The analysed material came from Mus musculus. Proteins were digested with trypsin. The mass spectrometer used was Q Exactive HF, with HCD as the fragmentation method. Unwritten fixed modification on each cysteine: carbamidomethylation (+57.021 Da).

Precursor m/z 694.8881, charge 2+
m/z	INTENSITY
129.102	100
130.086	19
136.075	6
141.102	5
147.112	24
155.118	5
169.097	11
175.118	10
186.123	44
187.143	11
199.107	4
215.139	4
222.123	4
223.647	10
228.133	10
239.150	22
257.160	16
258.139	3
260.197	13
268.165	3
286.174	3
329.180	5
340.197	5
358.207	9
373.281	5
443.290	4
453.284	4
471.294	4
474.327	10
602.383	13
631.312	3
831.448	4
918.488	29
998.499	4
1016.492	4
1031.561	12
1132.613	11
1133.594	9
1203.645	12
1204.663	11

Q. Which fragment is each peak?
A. y1-18 129.10, b2 186.12, y9 918.49, y1 147.11, b3-18 239.15, y1-17 130.09, b3 257.16, y2 260.20, y6 602.38, y10 1031.56, y12 1203.65, b2-17 169.10, y11 1132.61, internal TI-28 187.14, y4 474.33, b4 358.21, y3 373.28, b4-18 340.20, b11-18 998.50, b5-18 453.28, internal TI 215.14, b11 1016.49, y8 831.45, b5 471.29, internal ATI 286.17, internal ATI-18 268.17

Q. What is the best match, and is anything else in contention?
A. GKATISNDGATILK
Estimated confidence: 99%

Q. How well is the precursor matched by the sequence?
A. Calculated m/z 694.8908 implies an error of -3.9 ppm.

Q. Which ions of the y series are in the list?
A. y1, y2, y3, y4, y6, y8, y9, y10, y11 and y12.

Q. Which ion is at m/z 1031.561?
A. m/z 1031.561 is due to y10, that is, the last 10 residues (ISNDGATILK), charge 1+.

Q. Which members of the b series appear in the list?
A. b2, b3, b4, b5 and b11.